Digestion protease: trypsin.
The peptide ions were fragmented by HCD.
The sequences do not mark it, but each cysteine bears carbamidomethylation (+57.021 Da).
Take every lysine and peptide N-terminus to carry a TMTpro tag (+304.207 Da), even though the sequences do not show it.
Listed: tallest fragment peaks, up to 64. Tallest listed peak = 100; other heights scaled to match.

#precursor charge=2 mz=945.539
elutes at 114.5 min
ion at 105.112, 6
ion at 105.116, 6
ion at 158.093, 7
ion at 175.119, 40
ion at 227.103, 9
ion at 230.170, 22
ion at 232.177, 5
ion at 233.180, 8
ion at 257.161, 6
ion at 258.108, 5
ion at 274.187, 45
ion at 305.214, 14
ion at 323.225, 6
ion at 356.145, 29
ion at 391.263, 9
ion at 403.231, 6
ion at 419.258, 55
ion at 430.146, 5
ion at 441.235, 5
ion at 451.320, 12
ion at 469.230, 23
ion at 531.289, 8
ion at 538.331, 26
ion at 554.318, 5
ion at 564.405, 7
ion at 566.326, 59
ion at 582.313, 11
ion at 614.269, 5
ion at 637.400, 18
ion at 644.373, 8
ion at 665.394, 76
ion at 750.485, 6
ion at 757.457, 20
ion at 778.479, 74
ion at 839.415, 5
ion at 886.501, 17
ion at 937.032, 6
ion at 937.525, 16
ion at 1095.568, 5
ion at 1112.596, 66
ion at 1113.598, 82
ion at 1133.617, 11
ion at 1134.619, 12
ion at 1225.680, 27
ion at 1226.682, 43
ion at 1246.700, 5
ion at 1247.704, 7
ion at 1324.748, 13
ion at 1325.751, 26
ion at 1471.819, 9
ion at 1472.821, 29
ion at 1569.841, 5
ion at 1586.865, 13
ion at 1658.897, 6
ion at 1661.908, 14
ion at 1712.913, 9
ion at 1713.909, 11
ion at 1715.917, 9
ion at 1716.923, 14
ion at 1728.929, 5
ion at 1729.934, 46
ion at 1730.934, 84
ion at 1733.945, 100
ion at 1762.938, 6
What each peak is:
y1+: 175.119
y2+: 274.187
y3+: 403.231
y4+: 531.289
y5+: 644.373
y6+: 757.457
y7+: 886.501
y9+: 1112.596
y10+: 1225.680
y11+: 1324.748
y12+: 1471.819
b1+: 419.258
b2+: 566.326
b3+: 665.394
b4+: 778.479
b7+: 1133.617
b8+: 1246.700
y1-NH3+: 158.093
y2-NH3+: 257.161
y9-NH3+: 1095.568
a1+: 391.263
a2+: 538.331
a3+: 637.400
a4+: 750.485
p-NH3++: 937.032
PE internal: 227.103
QE internal: 258.108
PEE internal: 356.145
LPEE internal: 469.230
PEEII internal: 582.313
cleaved tag: 305.214
y9+ iso1: 1113.598
b7+ iso1: 1134.619
b8+ iso1: 1247.704
Top hit: NFVLPEEIIQEVR - confident
Modified residues: only the fixed ones; Calculated monoisotopic mass: 1889.0583 Da; Matched intensity: 60%; Bond coverage: 11 of 12; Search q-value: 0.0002; Species: Homo sapiens; Measured neutral mass: 1889.063 Da; Stretches of unproven order: P5-E6